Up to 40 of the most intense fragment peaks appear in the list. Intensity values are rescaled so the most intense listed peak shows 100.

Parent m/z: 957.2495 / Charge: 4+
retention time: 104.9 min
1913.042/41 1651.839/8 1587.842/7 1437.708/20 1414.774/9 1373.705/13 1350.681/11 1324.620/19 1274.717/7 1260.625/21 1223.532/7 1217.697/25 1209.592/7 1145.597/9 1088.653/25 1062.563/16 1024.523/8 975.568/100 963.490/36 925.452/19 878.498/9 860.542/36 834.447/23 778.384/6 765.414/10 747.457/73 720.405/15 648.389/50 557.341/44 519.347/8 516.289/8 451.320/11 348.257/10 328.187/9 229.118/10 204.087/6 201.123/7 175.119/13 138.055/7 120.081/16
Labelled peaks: 175.12 y1, 201.12 int(EV-CO), 229.12 int(EV), 328.19 int(VLD), 519.35 b2, 557.34 y5, 648.39 b3, 720.41 y6, 747.46 b4, 834.45 y7, 860.54 b5, 963.49 y8, 975.57 b6, 1062.56 y9, 1088.65 b7, 1145.60 y10-CH4SO, 1209.59 y10, 1217.70 b8, 1260.63 y11-CH4SO, 1274.72 b9, 1324.62 y11, 1373.71 y12-CH4SO, 1414.77 b11-H2O, 1437.71 y12, 1587.84 y14-CH4SO, 1651.84 y14
Top hit: [+304.2071]-TLEVLDLEGTGLTNQSAQTLLDM[+15.9949]VENYPTALR (prob. 99%)
Mass error: +0.3 ppm | Backbone bonds with an ion: 18 of 31 | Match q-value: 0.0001 | Protein's organism: Rattus norvegicus | Measured neutral mass: 3824.969 Da

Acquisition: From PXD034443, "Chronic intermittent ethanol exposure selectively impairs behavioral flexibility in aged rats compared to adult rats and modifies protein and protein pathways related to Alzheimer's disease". The sample originates from Rattus norvegicus. Sample conditions: material: hippocampus; time: aged (70 weeks old at start); tmt mix: ethanol gavage and water gavage rats; fraction: 3. Proteins were subjected to digestion with trypsin. Analysis was carried out on Q Exactive HF.